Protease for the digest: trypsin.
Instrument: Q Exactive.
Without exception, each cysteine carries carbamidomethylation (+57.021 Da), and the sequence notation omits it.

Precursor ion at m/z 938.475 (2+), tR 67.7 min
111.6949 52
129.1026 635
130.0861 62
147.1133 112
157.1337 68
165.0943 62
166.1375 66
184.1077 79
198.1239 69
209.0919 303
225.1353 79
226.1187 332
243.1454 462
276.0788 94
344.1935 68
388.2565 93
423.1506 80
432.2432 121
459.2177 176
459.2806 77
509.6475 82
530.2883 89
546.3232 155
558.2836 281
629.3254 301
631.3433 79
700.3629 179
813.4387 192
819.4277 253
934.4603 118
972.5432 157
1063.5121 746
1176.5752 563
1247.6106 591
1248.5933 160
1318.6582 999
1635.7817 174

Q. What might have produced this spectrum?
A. NKTDVAAIEDCLSAQIK 0.99

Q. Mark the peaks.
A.
- 129.1026: y1-H2O
- 130.0861: y1-NH3
- 147.1133: y1
- 225.1353: b2-H2O
- 226.1187: b2-NH3
- 243.1454: b2
- 344.1935: b3
- 388.2565: y3
- 459.2177: b4
- 530.2883: a5
- 546.3232: y5
- 558.2836: b5
- 629.3254: b6
- 700.3629: b7
- 813.4387: b8
- 819.4277: y7
- 934.4603: y8
- 1063.5121: y9
- 1176.5752: y10
- 1247.6106: y11
- 1318.6582: y12

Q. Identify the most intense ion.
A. m/z 1318.6582 = y12; the last 12 residues (AAIEDCLSAQIK), charge 1+.

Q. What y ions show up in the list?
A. y1, y3, y5, y7, y8, y9, y10, y11 and y12.

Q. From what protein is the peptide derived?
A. Uncharacterized protein, isoform A (Dmel\CG13337, A1Z9G7), residues 332 to 348; it is shared, with other genes numbering 1.